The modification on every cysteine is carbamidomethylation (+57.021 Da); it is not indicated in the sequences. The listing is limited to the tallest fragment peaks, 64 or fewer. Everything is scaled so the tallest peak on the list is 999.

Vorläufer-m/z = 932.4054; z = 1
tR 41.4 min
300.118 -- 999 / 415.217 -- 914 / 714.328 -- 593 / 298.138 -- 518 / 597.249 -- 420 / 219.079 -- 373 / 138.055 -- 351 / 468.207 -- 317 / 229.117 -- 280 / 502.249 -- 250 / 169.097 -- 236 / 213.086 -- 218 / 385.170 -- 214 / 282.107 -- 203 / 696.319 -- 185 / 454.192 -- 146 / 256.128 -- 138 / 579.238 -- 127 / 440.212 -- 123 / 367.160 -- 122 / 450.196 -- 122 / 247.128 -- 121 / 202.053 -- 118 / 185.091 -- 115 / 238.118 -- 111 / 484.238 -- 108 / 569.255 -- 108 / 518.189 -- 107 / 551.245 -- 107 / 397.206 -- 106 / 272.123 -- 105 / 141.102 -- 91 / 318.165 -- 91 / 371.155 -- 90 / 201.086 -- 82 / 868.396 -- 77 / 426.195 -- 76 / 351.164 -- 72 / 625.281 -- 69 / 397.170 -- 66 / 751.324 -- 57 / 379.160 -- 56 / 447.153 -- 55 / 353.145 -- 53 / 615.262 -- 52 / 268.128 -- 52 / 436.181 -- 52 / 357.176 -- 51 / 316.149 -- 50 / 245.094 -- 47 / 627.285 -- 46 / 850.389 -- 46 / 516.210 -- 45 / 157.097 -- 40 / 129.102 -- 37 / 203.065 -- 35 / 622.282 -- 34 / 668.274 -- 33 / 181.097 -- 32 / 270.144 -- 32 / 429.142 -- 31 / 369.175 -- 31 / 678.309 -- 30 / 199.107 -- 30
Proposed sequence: AM[Oxidation]PDSPAEV
Probability: 99%
Precursor error: +2.6 ppm
Intensity explained: 70%
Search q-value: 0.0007
Precursor neutral mass: 931.398 Da
Residues whose order the peaks leave open: A1-M2, P3-D4, E8-V9
Fragment annotation: b2 = 219.079, y2-H2O = 229.117, int. SPA-H2O = 238.118, y2 = 247.128, int. SPA = 256.128, int. PDS-H2O = 282.107, int. PAE = 298.138, int. PDS = 300.118, y3 = 318.165, b4-CH4SO = 367.160, int. DSPA = 371.155, int. SPAE = 385.170, int. PDSP = 397.170, y4-H2O = 397.206, y4 = 415.217, int. M[Oxidation]PDS = 447.153, b5-CH4SO = 454.192, int. PDSPA = 468.207, y5-H2O = 484.238, y5 = 502.249, b5 = 518.189, b6-CH4SO = 551.245, int. PDSPAE = 597.249, b7-CH4SO = 622.282, b7-H2O = 668.274, y7-H2O = 696.319, y7 = 714.328, b8-CH4SO = 751.324, parent-CH4SO = 868.396

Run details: Protease digestion: not performed. The instrument was Orbitrap Fusion Lumos.